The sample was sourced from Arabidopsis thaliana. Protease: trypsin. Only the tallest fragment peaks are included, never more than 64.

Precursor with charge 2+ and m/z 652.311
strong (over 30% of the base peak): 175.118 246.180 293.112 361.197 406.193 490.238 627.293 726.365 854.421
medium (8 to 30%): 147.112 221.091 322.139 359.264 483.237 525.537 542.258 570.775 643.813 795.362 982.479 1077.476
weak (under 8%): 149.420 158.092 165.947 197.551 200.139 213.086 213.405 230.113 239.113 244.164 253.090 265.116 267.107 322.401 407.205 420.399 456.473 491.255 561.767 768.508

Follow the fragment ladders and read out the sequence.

For precursor m/z 652.311 and charge 2+: neutral mass 1302.607 Da.

Stepping through the y ions from the C-terminus, beginning from water plus a proton (19.018):
y1 175.118: +156.100 = R
y2 361.197: +186.079 = W
y3 490.238: +129.041 = E
y4 627.293: +137.055 = H
y5 726.365: +99.072 = V
y6 854.421: +128.056 = Q
y7 982.479: +128.058 = Q
Whole peptide (MH+) minus the last y ion: 321.14 = residues left unassigned

b ions, from the N-terminus, starting at a proton (1.007):
b2 221.091: +220.084 = a gap (could be G + Y, in either order)
b3 322.139: +101.048 = T

Partial sequence: [220.084]TQQVHEWR.

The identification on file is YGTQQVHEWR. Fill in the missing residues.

- YG: calculated 220.085, observed 220.084
Its calculated mass is 1302.611 Da, and the precursor gives 1302.607.

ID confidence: almost certain
Peak annotations:
175.118 y1
361.197 y2
490.238 y3
627.293 y4
726.365 y5
854.421 y6
982.479 y7
570.775 y9²⁺
221.091 b2
322.139 b3
158.092 y1-NH3
483.237 y7-NH3²⁺
561.767 y9-H2O²⁺
230.113 int(TQ)
239.113 int(HE-CO)
267.107 int(HE)